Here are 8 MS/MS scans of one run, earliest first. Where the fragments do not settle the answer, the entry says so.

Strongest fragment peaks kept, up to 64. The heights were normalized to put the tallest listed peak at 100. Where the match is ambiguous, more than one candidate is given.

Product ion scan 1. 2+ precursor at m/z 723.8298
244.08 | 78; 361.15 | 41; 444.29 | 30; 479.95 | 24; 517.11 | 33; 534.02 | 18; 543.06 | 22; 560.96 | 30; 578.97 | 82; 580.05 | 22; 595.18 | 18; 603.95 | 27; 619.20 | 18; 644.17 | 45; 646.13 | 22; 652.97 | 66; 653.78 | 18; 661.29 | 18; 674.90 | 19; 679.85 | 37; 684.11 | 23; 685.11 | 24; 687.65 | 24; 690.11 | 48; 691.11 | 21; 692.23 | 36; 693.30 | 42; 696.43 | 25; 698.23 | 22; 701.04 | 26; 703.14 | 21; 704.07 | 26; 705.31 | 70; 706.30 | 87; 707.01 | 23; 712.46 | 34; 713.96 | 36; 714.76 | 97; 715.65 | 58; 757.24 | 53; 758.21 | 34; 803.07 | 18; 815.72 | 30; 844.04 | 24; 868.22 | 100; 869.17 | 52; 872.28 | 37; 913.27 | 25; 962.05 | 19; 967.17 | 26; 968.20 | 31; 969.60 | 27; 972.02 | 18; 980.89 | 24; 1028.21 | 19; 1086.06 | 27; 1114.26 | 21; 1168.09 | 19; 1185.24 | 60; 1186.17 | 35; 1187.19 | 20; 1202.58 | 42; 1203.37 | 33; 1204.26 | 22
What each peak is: 361.15 y3+; 517.11 y5+; 603.95 y6+; 705.31 y7+; 868.22 y8+; 967.17 y9+; 1114.26 y10+; 479.95 b4+; 578.97 b5+; 560.96 b5-H2O+; 714.76 parent-H2O++; 580.05 b5+ isotope; 869.17 y8+ isotope
Ranked matches:
- DGC[Carbamidomethyl]FVYTSGVDVK, favoured
Measured neutral mass: 1445.645 Da

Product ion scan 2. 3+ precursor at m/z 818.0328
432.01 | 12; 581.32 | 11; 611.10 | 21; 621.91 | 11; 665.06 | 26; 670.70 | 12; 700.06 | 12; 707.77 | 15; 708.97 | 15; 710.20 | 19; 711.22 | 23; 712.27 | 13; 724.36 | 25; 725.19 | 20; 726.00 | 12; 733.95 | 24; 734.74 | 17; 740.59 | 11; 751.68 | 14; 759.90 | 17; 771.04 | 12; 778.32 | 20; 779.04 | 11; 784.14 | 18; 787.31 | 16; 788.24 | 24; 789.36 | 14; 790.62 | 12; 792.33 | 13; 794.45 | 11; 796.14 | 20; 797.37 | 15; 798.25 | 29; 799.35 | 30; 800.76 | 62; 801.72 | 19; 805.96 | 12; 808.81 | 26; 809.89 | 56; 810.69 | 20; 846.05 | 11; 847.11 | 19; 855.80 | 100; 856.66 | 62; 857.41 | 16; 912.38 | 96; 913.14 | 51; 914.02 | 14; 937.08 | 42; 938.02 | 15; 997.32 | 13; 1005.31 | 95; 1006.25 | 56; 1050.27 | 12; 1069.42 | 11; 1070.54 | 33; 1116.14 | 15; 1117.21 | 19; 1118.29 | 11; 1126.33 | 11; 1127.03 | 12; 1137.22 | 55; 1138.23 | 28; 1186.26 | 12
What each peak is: none
Ranked matches: not identified
Measured neutral mass: 2451.077 Da

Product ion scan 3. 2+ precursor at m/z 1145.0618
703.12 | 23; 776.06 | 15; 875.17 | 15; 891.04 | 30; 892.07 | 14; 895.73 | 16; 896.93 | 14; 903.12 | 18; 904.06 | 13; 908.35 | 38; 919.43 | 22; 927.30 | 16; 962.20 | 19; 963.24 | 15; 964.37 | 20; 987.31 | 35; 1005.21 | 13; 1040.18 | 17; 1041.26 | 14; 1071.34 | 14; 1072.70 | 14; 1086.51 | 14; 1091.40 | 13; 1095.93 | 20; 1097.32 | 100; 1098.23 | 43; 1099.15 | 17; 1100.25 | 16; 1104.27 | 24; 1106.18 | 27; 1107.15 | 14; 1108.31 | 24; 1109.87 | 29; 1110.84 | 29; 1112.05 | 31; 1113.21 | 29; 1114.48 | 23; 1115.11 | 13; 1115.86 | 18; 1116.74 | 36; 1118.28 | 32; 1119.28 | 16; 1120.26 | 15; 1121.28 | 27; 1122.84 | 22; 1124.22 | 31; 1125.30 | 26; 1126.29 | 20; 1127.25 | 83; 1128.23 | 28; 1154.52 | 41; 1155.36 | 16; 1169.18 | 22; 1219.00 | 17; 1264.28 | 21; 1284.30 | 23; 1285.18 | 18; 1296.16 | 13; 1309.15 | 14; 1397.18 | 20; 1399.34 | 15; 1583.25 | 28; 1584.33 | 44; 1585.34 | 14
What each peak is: none
Ranked matches: unassigned
Measured neutral mass: 2288.109 Da

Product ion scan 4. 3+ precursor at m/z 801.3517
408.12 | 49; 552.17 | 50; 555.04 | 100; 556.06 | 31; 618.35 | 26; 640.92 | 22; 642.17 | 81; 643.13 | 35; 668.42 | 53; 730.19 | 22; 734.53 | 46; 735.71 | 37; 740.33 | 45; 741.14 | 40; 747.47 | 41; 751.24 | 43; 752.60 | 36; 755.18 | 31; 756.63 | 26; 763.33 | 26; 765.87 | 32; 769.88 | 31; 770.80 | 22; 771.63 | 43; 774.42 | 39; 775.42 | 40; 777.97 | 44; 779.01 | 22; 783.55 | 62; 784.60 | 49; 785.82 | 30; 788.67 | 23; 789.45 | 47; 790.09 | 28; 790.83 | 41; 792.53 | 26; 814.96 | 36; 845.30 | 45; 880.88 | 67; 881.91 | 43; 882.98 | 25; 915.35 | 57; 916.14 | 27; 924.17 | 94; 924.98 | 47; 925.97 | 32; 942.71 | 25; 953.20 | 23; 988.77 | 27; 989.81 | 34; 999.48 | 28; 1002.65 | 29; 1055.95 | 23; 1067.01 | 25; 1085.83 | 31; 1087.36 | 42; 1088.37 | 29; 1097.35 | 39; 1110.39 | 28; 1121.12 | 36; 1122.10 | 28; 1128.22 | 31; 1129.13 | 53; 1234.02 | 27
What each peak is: 740.33 y6+; 1087.36 y9+; 1055.95 y18++; 924.17 b16++ or y8+; 1088.37 y9+ isotope
Ranked matches:
- QYNM[Oxidation]DNTLDGFYIAPSFM[Oxidation]DK, uncertain
Measured neutral mass: 2401.033 Da

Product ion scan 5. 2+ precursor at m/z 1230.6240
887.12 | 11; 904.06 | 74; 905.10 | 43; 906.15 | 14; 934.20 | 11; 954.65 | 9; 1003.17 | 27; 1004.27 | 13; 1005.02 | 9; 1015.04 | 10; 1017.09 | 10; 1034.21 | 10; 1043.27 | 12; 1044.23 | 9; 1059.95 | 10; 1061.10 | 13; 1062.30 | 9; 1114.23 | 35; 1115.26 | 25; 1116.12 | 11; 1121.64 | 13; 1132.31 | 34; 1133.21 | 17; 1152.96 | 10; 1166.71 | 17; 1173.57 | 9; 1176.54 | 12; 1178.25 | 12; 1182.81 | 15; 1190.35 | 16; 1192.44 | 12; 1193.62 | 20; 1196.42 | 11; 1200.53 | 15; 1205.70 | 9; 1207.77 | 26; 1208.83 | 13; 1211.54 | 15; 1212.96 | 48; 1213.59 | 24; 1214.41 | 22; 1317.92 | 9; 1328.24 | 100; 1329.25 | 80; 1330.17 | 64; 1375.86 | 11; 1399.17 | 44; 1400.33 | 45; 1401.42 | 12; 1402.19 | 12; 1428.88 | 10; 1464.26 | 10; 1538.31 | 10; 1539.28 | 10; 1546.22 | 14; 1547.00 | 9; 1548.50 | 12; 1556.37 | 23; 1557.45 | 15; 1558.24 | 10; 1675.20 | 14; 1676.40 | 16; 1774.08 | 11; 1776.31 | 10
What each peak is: none
Ranked matches: no reliable match
Measured neutral mass: 2459.233 Da

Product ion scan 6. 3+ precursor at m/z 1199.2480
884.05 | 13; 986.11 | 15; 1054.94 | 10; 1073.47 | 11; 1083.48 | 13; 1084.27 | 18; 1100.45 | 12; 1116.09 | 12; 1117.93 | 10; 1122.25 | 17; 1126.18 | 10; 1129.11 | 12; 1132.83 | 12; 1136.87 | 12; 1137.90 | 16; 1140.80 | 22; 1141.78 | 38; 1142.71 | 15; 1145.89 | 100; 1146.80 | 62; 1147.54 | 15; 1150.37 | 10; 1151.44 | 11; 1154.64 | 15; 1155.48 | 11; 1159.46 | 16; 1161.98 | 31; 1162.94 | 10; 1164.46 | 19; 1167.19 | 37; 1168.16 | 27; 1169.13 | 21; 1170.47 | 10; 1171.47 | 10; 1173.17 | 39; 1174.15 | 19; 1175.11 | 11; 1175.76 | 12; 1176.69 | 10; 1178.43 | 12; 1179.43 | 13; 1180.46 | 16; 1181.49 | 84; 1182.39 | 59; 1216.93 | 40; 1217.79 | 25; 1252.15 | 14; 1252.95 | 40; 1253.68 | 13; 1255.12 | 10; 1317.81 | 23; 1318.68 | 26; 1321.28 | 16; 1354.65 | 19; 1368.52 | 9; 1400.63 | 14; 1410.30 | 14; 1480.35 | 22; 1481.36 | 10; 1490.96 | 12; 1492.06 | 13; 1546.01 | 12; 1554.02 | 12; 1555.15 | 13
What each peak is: none
Ranked matches: unassigned
Measured neutral mass: 3594.722 Da

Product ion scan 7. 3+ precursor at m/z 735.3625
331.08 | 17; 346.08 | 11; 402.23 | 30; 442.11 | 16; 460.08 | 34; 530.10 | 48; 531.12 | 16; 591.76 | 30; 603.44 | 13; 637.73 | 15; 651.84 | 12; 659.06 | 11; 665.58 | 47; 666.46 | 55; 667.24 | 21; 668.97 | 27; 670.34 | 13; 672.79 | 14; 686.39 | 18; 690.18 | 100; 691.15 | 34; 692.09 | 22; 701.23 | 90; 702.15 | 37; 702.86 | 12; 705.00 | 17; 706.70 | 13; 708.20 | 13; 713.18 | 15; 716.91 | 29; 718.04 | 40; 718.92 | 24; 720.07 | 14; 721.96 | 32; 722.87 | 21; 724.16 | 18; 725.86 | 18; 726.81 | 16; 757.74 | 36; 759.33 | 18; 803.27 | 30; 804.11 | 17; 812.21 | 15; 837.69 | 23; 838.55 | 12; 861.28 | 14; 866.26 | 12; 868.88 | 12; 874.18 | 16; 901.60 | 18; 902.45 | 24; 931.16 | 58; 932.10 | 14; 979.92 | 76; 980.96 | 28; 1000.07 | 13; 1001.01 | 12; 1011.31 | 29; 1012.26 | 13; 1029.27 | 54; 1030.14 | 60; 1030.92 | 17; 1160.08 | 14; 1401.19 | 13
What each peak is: 530.10 y6+; 690.18 y7+; 803.27 y8+; 874.18 y9+; 931.16 y10+; 666.46 y13++; 665.58 b11++; 701.23 b12++; 757.74 b13++; 837.69 b14++; 866.26 b15++; 979.92 b18++; 1029.27 b19++; 402.23 y4+ or y8++; 531.12 y6+ isotope; 691.15 y7+ isotope; 804.11 y8+ isotope; 932.10 y10+ isotope
Ranked matches:
- AVFYMIM[Oxidation]QC[Carbamidomethyl]LGAIC[Carbamidomethyl]GAGVVK, uncertain
- AVFYM[Oxidation]IMQC[Carbamidomethyl]LGAIC[Carbamidomethyl]GAGVVK, uncertain
- ALFYM[Oxidation]VMQC[Carbamidomethyl]LGAIC[Carbamidomethyl]GAGVVK, outside chance
Measured neutral mass: 2203.066 Da

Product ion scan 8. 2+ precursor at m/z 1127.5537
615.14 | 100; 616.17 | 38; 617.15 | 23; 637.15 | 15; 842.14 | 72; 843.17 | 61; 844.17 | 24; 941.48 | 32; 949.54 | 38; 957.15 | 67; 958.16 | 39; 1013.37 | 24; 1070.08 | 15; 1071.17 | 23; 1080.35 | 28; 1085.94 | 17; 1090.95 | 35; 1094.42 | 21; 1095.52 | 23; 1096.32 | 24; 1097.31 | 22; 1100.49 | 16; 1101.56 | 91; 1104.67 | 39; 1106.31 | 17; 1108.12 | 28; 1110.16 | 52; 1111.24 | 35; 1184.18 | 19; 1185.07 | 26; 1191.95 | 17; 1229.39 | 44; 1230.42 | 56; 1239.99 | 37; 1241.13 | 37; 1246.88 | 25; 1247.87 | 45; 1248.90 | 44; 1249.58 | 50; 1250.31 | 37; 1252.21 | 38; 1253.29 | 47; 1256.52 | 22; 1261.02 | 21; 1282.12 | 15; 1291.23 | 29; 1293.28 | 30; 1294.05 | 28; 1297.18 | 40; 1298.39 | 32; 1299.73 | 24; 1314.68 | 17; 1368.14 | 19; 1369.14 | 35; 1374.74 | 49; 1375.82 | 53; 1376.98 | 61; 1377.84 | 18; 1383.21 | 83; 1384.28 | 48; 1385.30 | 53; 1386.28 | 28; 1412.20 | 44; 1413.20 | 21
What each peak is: 842.14 y7+; 957.15 y8+; 1013.37 y18++; 1071.17 b10+; 1184.18 b11+; 1297.18 b12+; 1412.20 b13+; 1070.08 y9+ or y19++; 958.16 y8+ isotope; 1413.20 b13+ isotope
Ranked matches:
- DLLGANDWEGLLDPLNDDLR, uncertain
Measured neutral mass: 2253.093 Da

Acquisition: The digesting enzyme was trypsin. These are CID spectra. Expect fragment mass errors of up to 0.5 m/z.